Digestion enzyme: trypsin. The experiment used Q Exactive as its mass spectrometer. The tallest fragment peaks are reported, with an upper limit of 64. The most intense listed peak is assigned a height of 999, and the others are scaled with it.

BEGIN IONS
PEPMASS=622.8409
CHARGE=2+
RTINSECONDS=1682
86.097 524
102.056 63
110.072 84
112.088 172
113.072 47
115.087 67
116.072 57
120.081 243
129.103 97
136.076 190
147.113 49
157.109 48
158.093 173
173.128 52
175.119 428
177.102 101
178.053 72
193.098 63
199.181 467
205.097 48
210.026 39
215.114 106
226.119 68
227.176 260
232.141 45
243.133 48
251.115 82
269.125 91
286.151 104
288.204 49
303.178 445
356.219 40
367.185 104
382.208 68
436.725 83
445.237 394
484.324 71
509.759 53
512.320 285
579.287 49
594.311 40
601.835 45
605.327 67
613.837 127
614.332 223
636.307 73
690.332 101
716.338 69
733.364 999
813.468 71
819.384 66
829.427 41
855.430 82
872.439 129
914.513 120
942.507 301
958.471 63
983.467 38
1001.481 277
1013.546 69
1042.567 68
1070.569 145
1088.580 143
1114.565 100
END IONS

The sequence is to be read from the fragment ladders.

Precursor at m/z 622.8409 and 2+, hence neutral mass 1243.667 Da.

Start at 19.018 (water plus a proton) and follow the y series from the C-terminus:
y1 175.119: +156.101 = R
y2 232.141: +57.022 = G
y3 303.178: +71.037 = A
y5 579.287: +276.109 = a mass that would fit E + F
y6 636.307: +57.020 = G
y7 733.364: +97.057 = P
Mass difference, last y ion to MH+: 511.31 = unidentified residues

b ions, from the N-terminus, starting at a proton (1.007):
b2 227.176: +226.169 = perhaps L/I + L/I
b3 356.219: +129.043 = E
b4 512.320: +156.101 = R
b(n) 813.468: +301.148 = unidentified residues
b(n) 942.507: +129.039 = E
b(n) 1013.546: +71.039 = A
b(n) 1070.569: +57.023 = G
(MH+ - H2O) less the final b ion: 156.09 = R

b 813.468 plus y 579.287 differs from the neutral mass plus two protons by 147.07 = F

That gives (226.169 Da)ERPGFEAGR; these steps do not settle the rest.

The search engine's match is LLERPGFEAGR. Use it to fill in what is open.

226.169 = LL (calculated 226.168)
Whole peptide: calculated 1243.667 Da, measured 1243.667.

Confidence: 99%
Peak identities:
86.097 → L/I immonium
102.056 → E immonium
112.088 → R-NH3 immonium
120.081 → F immonium
157.109 → y1-H2O
158.093 → y1-NH3
175.119 → y1
177.102 → int GF-CO
199.181 → a2
205.097 → int GF
215.114 → y2-NH3
227.176 → b2
232.141 → y2
243.133 → int LE
286.151 → y3-NH3
303.178 → y3
356.219 → b3
367.185 → y7²⁺
436.725 → y8-NH3²⁺
445.237 → y8²⁺
484.324 → a4
509.759 → y9²⁺
512.320 → b4
579.287 → y5
613.837 → precursor-H2O²⁺
614.332 → precursor-NH3²⁺
636.307 → y6
716.338 → y7-NH3
733.364 → y7
813.468 → b7
872.439 → y8-NH3
914.513 → a8
942.507 → b8
1001.481 → y9-NH3
1013.546 → b9
1042.567 → a10
1070.569 → b10
1114.565 → y10-NH3